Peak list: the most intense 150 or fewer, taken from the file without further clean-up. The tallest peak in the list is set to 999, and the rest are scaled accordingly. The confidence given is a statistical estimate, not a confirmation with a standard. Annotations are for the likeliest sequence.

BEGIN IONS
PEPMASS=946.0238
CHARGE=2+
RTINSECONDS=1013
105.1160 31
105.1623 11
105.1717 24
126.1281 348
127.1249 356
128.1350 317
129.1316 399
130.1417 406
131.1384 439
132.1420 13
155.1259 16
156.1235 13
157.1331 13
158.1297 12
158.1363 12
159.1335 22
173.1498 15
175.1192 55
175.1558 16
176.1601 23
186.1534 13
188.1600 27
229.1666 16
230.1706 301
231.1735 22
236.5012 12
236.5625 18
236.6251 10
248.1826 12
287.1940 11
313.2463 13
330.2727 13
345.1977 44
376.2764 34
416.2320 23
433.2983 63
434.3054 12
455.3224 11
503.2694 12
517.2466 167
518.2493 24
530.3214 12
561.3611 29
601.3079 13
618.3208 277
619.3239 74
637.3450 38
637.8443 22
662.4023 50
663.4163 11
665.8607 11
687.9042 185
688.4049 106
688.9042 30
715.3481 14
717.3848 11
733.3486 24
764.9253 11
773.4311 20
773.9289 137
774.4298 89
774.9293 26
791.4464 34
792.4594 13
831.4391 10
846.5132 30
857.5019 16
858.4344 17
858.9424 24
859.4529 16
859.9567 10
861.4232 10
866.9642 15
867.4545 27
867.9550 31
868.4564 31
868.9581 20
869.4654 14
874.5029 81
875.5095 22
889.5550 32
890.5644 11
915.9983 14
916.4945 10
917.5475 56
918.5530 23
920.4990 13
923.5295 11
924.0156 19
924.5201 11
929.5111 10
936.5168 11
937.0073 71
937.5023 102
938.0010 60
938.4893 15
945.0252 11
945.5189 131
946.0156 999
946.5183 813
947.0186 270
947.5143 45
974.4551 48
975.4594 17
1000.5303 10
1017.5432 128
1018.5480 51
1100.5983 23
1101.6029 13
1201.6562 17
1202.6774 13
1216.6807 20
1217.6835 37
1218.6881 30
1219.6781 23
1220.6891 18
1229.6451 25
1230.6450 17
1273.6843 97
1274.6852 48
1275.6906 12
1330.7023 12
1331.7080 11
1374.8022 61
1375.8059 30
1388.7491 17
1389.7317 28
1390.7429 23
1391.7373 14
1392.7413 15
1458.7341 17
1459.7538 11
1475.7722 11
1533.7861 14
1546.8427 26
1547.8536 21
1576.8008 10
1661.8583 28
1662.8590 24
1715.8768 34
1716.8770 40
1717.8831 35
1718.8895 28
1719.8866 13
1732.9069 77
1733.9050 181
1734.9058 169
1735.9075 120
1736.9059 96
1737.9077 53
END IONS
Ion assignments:
376.2764 y1 +K(tmt)
433.2983 y2 +G
561.3611 y3 +Q
662.4023 y4 +T
791.4464 y5 +E
920.4990 y6 +E
1017.5432 y7 +P
1374.8022 y8 +K(tmt)
687.9042 y8++
1546.8427 y10 +GD
773.9289 y10++
345.1977 b1 +(tmt)-D
517.2466 b3 +GD
874.5029 b4 +K(tmt)
1100.5983 b6 +PE
1229.6451 b7 +E
1330.7023 b8 +T
1458.7341 b9 +Q
773.4311 y5-H2O
764.9253 y10-H2O++
846.5132 a4
1201.6562 a7
937.0073 prec-H2O++
937.5023 prec-NH3++
230.1706 whole tag
126.1281 reporter
127.1249 reporter
128.1350 reporter
129.1316 reporter
130.1417 reporter
131.1384 reporter
132.1420 reporter M+1
231.1735 whole tag M+1
434.3054 y2 M+1
518.2493 b3 M+1
688.4049 y8++ M+1
688.9042 y8++ M+2
774.4298 y10++ M+1
774.9293 y10++ M+2
875.5095 b4 M+1
938.0010 prec-NH3++ M+1
1018.5480 y7 M+1
1101.6029 b6 M+1
1230.6450 b7 M+1
1331.7080 b8 M+1
1375.8059 y8 M+1
1547.8536 y10 M+1
What it could be:
  (tmt)-DGDK(tmt)PEETQGK(tmt): 99%
Mass error: +1.4 ppm
Intensity explained: 47%
Bonds covered: 9 of 10
Source protein: Neutral alpha-glucosidase AB (GANAB, Q14697)
Position in protein: 207-217
Species: Homo sapiens
Observed mass: 1890.033 Da
Residues whose order the peaks leave open: G2-D3

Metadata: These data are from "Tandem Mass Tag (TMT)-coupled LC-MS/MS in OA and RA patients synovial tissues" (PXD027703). The sample was sourced from Homo sapiens. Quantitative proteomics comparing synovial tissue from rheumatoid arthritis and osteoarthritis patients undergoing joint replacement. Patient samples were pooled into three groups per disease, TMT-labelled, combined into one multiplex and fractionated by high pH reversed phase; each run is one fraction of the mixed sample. The sample: run type: fraction series; material: synovial tissue; mixed groups: rheumatoid arthritis pools and osteoarthritis pools; extract: high pH reversed-phase peptide fraction. The peptides come from proteins digested with trypsin. The measurements used Q Exactive as the mass spectrometer and HCD for fragmentation.